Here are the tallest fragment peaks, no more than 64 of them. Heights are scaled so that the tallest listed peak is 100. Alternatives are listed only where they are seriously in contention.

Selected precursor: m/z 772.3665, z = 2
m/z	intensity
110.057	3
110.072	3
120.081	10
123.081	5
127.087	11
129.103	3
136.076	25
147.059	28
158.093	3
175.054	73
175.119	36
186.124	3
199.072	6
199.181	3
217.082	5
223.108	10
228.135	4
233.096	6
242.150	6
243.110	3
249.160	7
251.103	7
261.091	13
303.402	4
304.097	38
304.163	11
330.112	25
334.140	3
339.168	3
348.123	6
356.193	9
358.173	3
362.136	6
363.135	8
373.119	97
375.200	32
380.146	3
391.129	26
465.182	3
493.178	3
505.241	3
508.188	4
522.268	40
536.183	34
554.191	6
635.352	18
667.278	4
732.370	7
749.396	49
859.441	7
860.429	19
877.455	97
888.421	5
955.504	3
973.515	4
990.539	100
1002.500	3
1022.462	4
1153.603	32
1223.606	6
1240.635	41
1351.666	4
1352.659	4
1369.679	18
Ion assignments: 120.081 imm. F, 136.076 imm. Y, 147.059 a1, 158.093 y1-NH3, 175.054 b1, 175.119 y1, 199.072 int. ES-H2O, 217.082 int. ES, 223.108 int. SY-CO, 228.135 int. NL, 242.150 int. IQ, 243.110 int. QN, 251.103 int. SY, 304.097 b2, 304.163 y2, 356.193 int. IQN, 358.173 y3-NH3, 362.136 int. ESY-H2O, 363.135 a3, 373.119 b3-H2O, 375.200 y3, 380.146 int. ESY, 391.129 b3, 505.241 y4-NH3, 522.268 y4, 536.183 b4-H2O, 554.191 b4, 635.352 y5, 667.278 b5, 732.370 y6-NH3, 749.396 y6, 859.441 y7-H2O, 860.429 y7-NH3, 877.455 y7, 973.515 y8-NH3, 990.539 y8, 1022.462 b8, 1153.603 y9, 1223.606 y10-NH3, 1240.635 y10, 1351.666 y11-H2O, 1352.659 y11-NH3, 1369.679 y11
Top hit: [Carbamyl]-MESYIQNLFAER (prob. 90%)
PTMs: carbamylation on the N-terminus; Matched intensity: 89%; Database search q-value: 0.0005; Observed mass: 1542.718 Da

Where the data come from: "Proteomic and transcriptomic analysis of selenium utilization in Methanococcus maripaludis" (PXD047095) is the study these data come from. The specimen is from Methanococcus maripaludis. The sample: strain: JJ (DSM 2067); genome: CP026606; material: cells; medium: McSe medium. Digestion: trypsin. Acquisition details: instrument Q Exactive, fragmentation HCD.